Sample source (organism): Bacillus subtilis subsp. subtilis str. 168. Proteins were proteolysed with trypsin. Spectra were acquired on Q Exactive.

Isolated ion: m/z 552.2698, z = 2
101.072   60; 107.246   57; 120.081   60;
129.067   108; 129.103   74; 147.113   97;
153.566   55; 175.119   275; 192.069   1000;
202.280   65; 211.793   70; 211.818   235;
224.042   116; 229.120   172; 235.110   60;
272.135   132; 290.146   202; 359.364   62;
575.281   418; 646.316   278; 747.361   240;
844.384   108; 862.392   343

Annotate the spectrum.
y1 +R	175.12
y2 +N(+0.98)	290.15
y5 +GVE	575.28
y6 +A	646.32
y7 +T	747.36
y8 +D	862.39
b2 +GA	129.07
y2-H2O	272.14
y8-H2O	844.38
a2	101.07
internal LD	229.12

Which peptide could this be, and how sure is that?
GALDTAGVEN(+0.98)R, probability 0.98

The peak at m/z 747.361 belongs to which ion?
The ion at m/z 747.361 is y7, corresponding to the last 7 residues (TAGVENR), charge 1+.

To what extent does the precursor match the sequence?
By calculation the m/z is 552.2700, which means an error of -0.4 ppm.

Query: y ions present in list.
y1, y2, y5, y6, y7 and y8.